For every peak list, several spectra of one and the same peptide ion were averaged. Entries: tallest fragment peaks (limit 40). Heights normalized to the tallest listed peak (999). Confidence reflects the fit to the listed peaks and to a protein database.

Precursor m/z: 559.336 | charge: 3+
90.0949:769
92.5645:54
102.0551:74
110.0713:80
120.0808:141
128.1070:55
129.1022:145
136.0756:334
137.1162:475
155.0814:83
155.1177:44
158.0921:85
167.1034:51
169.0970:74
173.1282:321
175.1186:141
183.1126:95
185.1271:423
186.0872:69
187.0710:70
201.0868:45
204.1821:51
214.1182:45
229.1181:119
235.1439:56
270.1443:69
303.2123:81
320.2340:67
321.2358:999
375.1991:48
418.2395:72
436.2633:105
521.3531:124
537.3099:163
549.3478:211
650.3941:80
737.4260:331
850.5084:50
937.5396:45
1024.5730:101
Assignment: K(+8)IDAIISSLSITDK(+8)R
Probability: 0.90
Elemental formula: C60[13C]12H130N16[15N]4O24
Theoretical neutral mass: 1674.9851 Da
Matched intensity: 13%
Cleavages seen: 4 of 14
From protein: Lysine/arginine/ornithine-binding periplasmic protein (argT, P09551)
Species: Escherichia coli
Stretches of unproven order: K1-D3, I6-K14
Assignments:
  158.09 y1-NH3+
  175.12 y1+
  183.11 b3++
  418.24 b4-H2O+
  436.26 b4+
  521.35 a5+
  549.35 b5+

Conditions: The sample was taken from Escherichia coli. Precursors were fragmented using HCD.